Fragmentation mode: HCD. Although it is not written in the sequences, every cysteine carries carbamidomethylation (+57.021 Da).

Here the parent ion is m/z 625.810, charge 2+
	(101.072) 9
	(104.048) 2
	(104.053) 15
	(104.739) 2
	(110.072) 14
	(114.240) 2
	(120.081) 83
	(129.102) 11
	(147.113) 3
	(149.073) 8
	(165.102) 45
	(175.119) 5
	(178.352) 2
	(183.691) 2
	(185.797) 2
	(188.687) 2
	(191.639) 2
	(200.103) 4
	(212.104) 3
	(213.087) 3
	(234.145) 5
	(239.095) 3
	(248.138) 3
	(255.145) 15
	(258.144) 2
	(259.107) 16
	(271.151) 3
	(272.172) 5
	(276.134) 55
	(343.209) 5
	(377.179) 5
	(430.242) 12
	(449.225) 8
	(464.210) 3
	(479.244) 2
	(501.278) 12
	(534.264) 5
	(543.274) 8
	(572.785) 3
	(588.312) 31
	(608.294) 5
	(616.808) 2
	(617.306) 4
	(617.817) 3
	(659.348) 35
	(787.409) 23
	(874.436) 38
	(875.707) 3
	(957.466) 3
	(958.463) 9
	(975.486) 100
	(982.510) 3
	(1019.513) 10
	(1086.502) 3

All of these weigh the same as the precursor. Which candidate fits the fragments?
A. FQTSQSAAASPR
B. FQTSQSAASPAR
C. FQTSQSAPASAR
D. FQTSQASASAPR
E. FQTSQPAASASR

The answer is D. b and y ions matched in the spectrum: 11 for A, 11 for B, 9 for C, 13 for D and 8 for E.

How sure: confident
Fragment ions: 175.119 y1 | 272.172 y2 | 343.209 y3 | 430.242 y4 | 501.278 y5 | 588.312 y6 | 659.348 y7 | 787.409 y8 | 874.436 y9 | 975.486 y10 | 276.134 b2 | 377.179 b3 | 464.210 b4 | 255.145 y2-NH3 | 957.466 y10-H2O | 958.463 y10-NH3 | 479.244 y10-H2O 2+ | 543.274 y11-H2O 2+ | 259.107 b2-NH3 | 248.138 a2 | 616.808 parent-H2O 2+ | 200.103 int(QA) | 101.072 immonium Q | 120.081 immonium F